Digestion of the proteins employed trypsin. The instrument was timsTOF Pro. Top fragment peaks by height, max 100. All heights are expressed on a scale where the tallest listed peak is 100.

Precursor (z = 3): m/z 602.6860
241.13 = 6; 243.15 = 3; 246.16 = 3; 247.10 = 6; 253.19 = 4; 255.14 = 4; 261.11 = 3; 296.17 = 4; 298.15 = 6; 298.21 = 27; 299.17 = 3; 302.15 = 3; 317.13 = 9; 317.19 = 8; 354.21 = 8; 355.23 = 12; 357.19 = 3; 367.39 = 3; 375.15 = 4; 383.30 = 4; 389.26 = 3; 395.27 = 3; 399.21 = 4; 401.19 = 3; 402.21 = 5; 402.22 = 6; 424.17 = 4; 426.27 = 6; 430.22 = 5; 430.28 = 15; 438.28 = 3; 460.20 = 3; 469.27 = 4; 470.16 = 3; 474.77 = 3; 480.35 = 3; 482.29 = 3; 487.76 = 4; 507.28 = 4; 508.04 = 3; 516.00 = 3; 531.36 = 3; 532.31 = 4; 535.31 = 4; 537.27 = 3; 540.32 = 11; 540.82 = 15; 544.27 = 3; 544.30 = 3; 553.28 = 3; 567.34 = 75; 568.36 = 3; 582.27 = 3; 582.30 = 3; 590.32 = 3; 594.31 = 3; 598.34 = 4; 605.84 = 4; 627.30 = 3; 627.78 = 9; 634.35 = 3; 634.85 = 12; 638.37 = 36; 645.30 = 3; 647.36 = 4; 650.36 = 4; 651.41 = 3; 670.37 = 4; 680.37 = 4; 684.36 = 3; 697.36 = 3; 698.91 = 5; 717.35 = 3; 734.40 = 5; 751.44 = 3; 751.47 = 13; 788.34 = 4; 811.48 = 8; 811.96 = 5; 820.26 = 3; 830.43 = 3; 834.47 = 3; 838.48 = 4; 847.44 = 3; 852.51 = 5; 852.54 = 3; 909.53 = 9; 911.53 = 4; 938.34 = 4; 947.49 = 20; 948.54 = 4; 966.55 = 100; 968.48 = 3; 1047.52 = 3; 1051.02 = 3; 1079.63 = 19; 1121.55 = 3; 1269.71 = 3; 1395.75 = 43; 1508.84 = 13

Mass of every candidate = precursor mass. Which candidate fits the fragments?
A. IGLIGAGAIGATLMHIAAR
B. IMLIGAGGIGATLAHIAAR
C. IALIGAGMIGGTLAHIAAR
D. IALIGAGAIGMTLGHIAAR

IALIGAGMIGGTLAHIAAR (C).

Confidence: 99%
Fragment annotation:
| m/z | ion |
|---|---|
| 246.16 | y2 |
| 298.21 | b3 |
| 317.13 | internal GAGM |
| 317.19 | y3 |
| 430.28 | y4 |
| 474.77 | y10-H2O++ |
| 540.32 | y11++ |
| 567.34 | y5 |
| 605.84 | y12++ |
| 634.35 | y13++ |
| 638.37 | y6 |
| 751.47 | y7 |
| 838.48 | y18-NH3++ |
| 852.51 | y8 |
| 909.53 | y9 |
| 948.54 | y10-H2O |
| 966.55 | y10 |
| 1079.63 | y11 |
| 1395.75 | y15 |
| 1508.84 | y16 |